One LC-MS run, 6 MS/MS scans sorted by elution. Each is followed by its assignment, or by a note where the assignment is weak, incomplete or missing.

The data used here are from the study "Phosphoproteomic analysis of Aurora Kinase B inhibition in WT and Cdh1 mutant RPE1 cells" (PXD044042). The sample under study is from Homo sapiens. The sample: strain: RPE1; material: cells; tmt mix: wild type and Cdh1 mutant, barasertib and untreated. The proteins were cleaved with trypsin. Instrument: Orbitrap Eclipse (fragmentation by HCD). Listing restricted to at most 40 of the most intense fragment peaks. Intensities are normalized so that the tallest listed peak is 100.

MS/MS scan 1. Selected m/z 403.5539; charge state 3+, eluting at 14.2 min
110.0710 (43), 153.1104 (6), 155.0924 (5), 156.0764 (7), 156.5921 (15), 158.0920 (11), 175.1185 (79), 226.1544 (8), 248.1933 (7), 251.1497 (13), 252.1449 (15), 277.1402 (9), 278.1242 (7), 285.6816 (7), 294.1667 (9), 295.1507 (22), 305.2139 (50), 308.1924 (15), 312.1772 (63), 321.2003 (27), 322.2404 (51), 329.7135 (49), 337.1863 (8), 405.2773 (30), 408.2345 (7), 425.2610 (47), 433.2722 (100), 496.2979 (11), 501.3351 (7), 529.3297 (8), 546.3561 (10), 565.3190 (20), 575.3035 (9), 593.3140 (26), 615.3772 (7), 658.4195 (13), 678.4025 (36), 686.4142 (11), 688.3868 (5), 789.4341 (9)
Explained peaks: 175.1185 y1, 312.1772 y2, 156.5921 y2 2+, 425.2610 y3, 496.2979 y4, 433.2722 b1, 546.3561 b2, 158.0920 y1-NH3, 294.1667 y2-H2O, 295.1507 y2-NH3, 408.2345 y3-NH3, 565.3190 y5-H3PO4, 678.4025 y6-H3PO4, 529.3297 b2-NH3, 615.3772 b3-H3PO4, 686.4142 b4-H3PO4, 405.2773 a1, 251.1497 int LH, 110.0710 H immonium, 305.2139 intact tag
Best candidate: (tmtpro)-QLS(ph)ALHR
Confidence in the match: 99%
Alternatives: none close
Theoretical neutral mass: 1207.6399 Da | Precursor mass error: -0.0 ppm | Bond coverage: 6 of 6 | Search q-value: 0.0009

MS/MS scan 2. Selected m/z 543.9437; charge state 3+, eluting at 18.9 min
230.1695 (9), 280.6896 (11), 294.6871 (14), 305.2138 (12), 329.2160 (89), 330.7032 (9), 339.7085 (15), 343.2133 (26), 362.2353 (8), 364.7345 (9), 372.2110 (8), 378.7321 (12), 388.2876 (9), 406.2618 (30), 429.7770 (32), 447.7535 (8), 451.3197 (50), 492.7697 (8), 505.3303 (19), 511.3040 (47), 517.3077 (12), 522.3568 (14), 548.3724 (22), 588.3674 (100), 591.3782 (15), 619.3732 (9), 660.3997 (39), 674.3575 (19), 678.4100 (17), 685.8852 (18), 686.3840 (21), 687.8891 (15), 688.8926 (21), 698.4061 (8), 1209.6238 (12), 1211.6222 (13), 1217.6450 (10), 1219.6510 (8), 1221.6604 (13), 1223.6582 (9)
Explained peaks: 451.3197 y1, 522.3568 y2, 406.2618 b1, 505.3303 b2, 591.3782 y3-H3PO4, 678.4100 y4-H3PO4, 339.7085 y4-H3PO4 2+, 588.3674 b3-H3PO4, 305.2138 intact tag
Best candidate: (tmtpro)-TVT(ph)PASS(ph)AK(tmtpro)
Confidence in the match: 90%
Alternatives: (tmtpro)-TVT(ph)PAS(ph)SAK(tmtpro) 10%
Theoretical neutral mass: 1628.8073 Da | Precursor mass error: +1.2 ppm | Bond coverage: 4 of 8

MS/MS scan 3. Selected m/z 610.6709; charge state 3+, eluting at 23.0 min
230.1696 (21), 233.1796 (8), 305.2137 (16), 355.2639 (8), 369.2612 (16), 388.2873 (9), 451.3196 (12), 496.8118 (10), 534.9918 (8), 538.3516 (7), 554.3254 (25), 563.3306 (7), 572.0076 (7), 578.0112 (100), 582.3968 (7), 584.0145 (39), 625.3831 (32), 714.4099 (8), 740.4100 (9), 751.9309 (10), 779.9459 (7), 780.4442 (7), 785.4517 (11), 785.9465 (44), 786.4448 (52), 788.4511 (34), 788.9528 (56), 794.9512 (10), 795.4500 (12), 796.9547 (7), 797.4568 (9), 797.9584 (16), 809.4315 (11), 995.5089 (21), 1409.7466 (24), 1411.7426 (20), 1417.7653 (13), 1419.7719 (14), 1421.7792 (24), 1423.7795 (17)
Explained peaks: 451.3196 y1, 538.3516 y2, 625.3831 y3, 740.4100 y4, 369.2612 b1 2+, 809.4315 y5-H3PO4, 995.5089 y6-H3PO4, 496.8118 b3-H3PO4 2+, 554.3254 b4-H3PO4 2+, 578.0112 precursor-H3PO4 3+, 305.2137 intact tag
Best candidate: (tmtpro)-K(tmtpro)WS(ph)DSSK(tmtpro)
Confidence in the match: 99%
Alternatives: none close
Theoretical neutral mass: 1828.9906 Da | Precursor mass error: +0.1 ppm | Bond coverage: 5 of 6 | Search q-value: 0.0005

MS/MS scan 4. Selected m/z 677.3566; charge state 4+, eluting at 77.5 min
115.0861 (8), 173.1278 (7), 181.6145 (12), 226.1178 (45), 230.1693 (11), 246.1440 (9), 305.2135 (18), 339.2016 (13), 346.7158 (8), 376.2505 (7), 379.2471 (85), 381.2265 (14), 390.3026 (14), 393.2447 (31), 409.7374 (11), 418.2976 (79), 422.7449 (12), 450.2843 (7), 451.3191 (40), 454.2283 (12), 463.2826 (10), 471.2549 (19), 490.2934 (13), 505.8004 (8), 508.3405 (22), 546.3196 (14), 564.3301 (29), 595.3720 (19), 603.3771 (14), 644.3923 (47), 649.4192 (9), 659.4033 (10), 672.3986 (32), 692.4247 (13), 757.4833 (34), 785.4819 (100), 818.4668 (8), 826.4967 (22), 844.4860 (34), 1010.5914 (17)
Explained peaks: 451.3191 y1, 508.3405 y2, 595.3720 y3, 692.4247 y4, 346.7158 y4 2+, 418.2976 b1, 644.3923 b3, 757.4833 b4, 381.2265 y5-H3PO4 2+, 826.4967 b5-H2O, 390.3026 a1, 305.2135 intact tag
Best candidate: (tmtpro)-IPEISIQDM(ox)TAQVTS(ph)PSGK(tmtpro)
Confidence in the match: 75%
Alternatives: (tmtpro)-IPEIS(ph)IQDM(ox)TAQVTSPSGK(tmtpro) 15%; another sequence or form 10%

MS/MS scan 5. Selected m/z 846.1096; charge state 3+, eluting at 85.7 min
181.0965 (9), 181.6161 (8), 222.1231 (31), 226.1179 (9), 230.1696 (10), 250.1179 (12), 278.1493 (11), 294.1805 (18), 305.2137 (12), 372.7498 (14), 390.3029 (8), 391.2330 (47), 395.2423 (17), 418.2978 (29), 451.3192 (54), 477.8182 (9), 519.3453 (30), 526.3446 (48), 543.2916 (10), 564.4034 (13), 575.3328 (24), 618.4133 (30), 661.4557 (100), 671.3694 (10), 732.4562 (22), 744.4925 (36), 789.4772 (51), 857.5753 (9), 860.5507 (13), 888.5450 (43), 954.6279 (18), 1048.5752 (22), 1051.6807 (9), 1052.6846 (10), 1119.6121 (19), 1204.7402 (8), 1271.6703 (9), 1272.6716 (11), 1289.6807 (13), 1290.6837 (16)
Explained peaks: 451.3192 y1, 564.4034 y2, 661.4557 y3, 575.3328 y7 2+, 418.2978 b1, 519.3453 b2, 618.4133 b3, 732.4562 b4, 789.4772 b5, 888.5450 b6, 1048.5752 b7, 1119.6121 b8, 744.4925 y4-H3PO4, 372.7498 y4-H3PO4 2+, 857.5753 y5-H3PO4, 954.6279 y6-H3PO4, 477.8182 y6-H3PO4 2+, 1051.6807 y7-H3PO4, 526.3446 y7-H3PO4 2+, 1289.6807 b10-H3PO4, 390.3029 a1, 860.5507 a6, 305.2137 intact tag, 1052.6846 y7-H3PO4 isotope, 1290.6837 b10-H3PO4 isotope
Best candidate: (tmtpro)-LTVNGVC(cam)AST(ph)PPLT(ph)PIK(tmtpro)
Confidence in the match: 65%
Alternatives: (tmtpro)-LTVNGVC(cam)AS(ph)TPPLT(ph)PIK(tmtpro) 35%

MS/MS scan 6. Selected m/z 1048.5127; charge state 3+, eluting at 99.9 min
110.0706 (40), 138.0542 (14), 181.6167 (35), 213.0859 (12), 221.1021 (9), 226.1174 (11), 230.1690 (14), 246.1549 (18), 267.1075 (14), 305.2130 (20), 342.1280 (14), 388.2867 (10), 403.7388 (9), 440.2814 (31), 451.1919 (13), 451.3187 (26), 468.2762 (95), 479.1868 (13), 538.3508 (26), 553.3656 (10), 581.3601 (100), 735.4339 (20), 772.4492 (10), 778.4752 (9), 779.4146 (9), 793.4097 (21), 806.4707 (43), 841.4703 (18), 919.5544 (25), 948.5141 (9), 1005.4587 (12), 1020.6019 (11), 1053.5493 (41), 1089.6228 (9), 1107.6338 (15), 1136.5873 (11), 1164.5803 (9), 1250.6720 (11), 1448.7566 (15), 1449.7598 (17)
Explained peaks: 451.3187 y1, 538.3508 y2, 772.4492 y4, 468.2762 b1, 581.3601 b2, 735.4339 b4, 806.4707 b5, 919.5544 b6, 1020.6019 b7, 1107.6338 b8, 1448.7566 b11, 793.4097 b12 2+, 841.4703 y5-H3PO4, 1053.5493 y7-H3PO4, 1089.6228 b8-H2O, 440.2814 a1, 553.3656 a2, 778.4752 a5, 213.0859 int PD, 226.1174 int PGA, 267.1075 int EH, 342.1280 int PDE, 479.1868 int PDEH, 110.0706 H immonium, 305.2130 intact tag, 1449.7598 b11 isotope
Best candidate: (tmtpro)-YLPGAITSPDEHILT(ph)PDS(ph)SFSK(tmtpro)
Confidence in the match: 95%
Alternatives: none close
Theoretical neutral mass: 3142.5162 Da | Precursor mass error: +0.0 ppm | Bond coverage: 12 of 21 | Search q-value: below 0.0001